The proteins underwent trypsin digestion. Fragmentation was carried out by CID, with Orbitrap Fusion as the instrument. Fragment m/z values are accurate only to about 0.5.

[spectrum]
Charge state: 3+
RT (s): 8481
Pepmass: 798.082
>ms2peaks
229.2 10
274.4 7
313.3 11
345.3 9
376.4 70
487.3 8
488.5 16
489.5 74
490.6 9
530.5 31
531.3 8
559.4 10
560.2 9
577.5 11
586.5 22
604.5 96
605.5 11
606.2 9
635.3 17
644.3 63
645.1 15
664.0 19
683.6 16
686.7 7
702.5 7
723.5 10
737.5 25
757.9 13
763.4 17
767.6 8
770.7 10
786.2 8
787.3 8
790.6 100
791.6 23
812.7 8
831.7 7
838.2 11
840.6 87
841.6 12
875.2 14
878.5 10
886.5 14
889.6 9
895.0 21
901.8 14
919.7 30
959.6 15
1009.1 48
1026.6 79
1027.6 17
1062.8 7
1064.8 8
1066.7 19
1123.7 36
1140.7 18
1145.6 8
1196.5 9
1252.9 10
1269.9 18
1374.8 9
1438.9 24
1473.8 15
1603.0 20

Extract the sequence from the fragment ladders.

Charge 3+ and m/z 798.082 put the neutral mass of the precursor at 2391.224 Da.

y series, read from the C-terminus, starting from water plus a proton (19.018):
y1 376.4: +357.4 = K(+229.16)
y2 489.5: +113.1 = L/I
y3 604.5: +115.0 = D
y4 790.6: +186.1 = W
y5 919.7: +129.1 = E
y6 1066.7: +147.0 = F
y7 1123.7: +57.0 = G
y8 1252.9: +129.2 = E
Final y -> MH+: 1139.3 = a gap, not read here

b series read N-terminus first; origin at a proton (1.007):
b(n) 530.5: +529.5 = possibly H + Y, or N + W, after taking off the terminal +229.16
b(n) 644.3: +113.8 = N
b(n) 840.6: +196.3 = possibly P + V
b(n) 1026.6: +186.0 = W
b(n) 1140.7: +114.1 = N
b(n) 1269.9: +129.2 = E
b(n) 1473.8: +203.9 = possibly F + G, or G + M(+15.99)

So far the sequence reads {529.5}N{196.3}WNEGFEWDLK(+229.16), with masses in place of the unread parts. L is written for L/I.

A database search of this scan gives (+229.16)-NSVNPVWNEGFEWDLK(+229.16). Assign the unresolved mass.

529.5: (+229.16)-NSV, 529.306 by calculation
196.3: PV, 196.121 by calculation
Whole peptide: calculated 2391.226 Da, measured 2391.224.

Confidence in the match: 99%
Assigned peaks: {"376.4": "y1", "489.5": "y2", "490.6": "y2 M+1", "530.5": "b3", "531.3": "b3 M+1", "586.5": "y3-H2O", "604.5": "y3", "605.5": "y3 M+1", "635.3": "b9++", "644.3": "b4", "664.0": "b10++", "723.5": "b5-H2O", "737.5": "b11++", "790.6": "y4", "791.6": "y4 M+1", "840.6": "b6", "841.6": "b6 M+1", "875.2": "y12++", "895.0": "b13++", "919.7": "y5", "1009.1": "b15++", "1026.6": "b7", "1027.6": "b7 M+1", "1066.7": "y6", "1123.7": "y7", "1140.7": "b8", "1252.9": "y8", "1269.9": "b9", "1473.8": "b11"}